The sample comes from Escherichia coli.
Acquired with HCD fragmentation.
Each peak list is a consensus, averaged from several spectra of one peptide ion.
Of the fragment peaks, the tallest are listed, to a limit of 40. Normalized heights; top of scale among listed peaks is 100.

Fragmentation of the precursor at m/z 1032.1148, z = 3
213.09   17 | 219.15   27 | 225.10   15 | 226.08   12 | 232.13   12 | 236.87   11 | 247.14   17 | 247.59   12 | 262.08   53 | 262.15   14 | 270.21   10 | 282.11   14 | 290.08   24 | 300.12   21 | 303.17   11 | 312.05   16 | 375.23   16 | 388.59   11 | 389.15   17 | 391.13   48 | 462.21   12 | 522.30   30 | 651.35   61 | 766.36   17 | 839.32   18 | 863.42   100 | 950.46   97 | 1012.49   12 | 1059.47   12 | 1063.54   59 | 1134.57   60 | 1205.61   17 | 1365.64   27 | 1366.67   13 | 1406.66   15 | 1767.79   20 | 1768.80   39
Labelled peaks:
213.09 internal PD
225.10 internal SH
262.08 b2
262.15 y2
282.11 internal SPD-H2O
290.08 internal C(+57.02)E
300.12 internal SPD
375.23 y3
389.15 internal C(+57.02)EV
391.13 b3
522.30 y4
651.35 y5
766.36 y6
863.42 y7
950.46 y8
1063.54 y9
1134.57 y10
1205.61 y11
1365.64 y12
Possible sequences: {"TC(+57.02)EVAC(+57.02)AVSHQENQDC(+57.02)AALSPDEFISR": "99%"}
Elemental formula: C125H196N38O48S3; Theoretical neutral mass: 3093.3226 Da